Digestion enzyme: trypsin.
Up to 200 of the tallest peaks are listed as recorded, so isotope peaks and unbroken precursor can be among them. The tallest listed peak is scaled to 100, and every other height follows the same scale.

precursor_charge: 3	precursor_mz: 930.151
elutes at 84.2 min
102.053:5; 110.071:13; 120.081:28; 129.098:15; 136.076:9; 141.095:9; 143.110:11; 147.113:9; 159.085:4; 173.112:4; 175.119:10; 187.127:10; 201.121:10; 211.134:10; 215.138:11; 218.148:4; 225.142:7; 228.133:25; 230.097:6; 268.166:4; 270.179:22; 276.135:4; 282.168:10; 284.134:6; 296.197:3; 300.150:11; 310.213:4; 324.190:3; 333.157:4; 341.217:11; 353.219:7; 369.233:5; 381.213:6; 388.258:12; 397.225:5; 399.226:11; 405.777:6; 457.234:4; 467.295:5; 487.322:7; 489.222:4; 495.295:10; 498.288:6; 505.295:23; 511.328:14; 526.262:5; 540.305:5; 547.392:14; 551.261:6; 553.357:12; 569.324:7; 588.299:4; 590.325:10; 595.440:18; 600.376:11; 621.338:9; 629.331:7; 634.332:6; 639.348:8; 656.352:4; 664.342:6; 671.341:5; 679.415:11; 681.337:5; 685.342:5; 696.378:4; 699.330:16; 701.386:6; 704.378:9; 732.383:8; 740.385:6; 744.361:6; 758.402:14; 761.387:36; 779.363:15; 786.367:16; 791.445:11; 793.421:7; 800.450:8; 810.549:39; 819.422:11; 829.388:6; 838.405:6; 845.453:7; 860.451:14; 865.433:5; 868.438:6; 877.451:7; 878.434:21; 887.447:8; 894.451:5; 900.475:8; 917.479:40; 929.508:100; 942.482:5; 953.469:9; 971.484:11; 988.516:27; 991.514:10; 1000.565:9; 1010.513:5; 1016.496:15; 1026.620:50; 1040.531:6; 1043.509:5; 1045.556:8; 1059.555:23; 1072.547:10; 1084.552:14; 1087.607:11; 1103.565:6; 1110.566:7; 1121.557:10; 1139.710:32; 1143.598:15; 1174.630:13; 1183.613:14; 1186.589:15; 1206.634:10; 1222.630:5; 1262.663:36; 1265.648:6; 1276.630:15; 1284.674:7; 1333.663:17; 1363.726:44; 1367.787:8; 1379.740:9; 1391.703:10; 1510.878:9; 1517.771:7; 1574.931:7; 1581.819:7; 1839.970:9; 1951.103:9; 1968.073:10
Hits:
1) ELGVLADGDTIVTIQGFAAGVGNSNTLR (confident, 99%)
Modifications: none | Theoretical neutral mass: 2787.4403 Da | Cleavages seen: 17 of 27 | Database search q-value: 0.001 | Order taken from the database: E1-G3, L5-A6, D7-T10, Q15-G16, S24-L27
Ion assignments: y1+ at 175.119 | y5+ at 590.325 | y6+ at 704.378 | y7+ at 761.387 | y8+ at 860.451 | y9+ at 917.479 | y10+ at 988.516 | y11+ at 1059.555 | y12+ at 1206.634 | y14+ at 1391.703 | y22++ at 1103.565 | b3+ at 300.150 | b4+ at 399.226 | b10+ at 971.484 | b11+ at 1084.552 | b12+ at 1183.613 | b13+ at 1284.674 | y7-NH3+ at 744.361 | y18-H2O++ at 900.475 | b4-H2O+ at 381.213 | b10-H2O+ at 953.469 | b14-H2O+ at 1379.740 | a1+ at 102.053 | a2+ at 215.138 | AGV internal at 228.133 | GFA internal at 276.135 | QGF internal at 333.157 | GVLA internal at 341.217 | imm. F at 120.081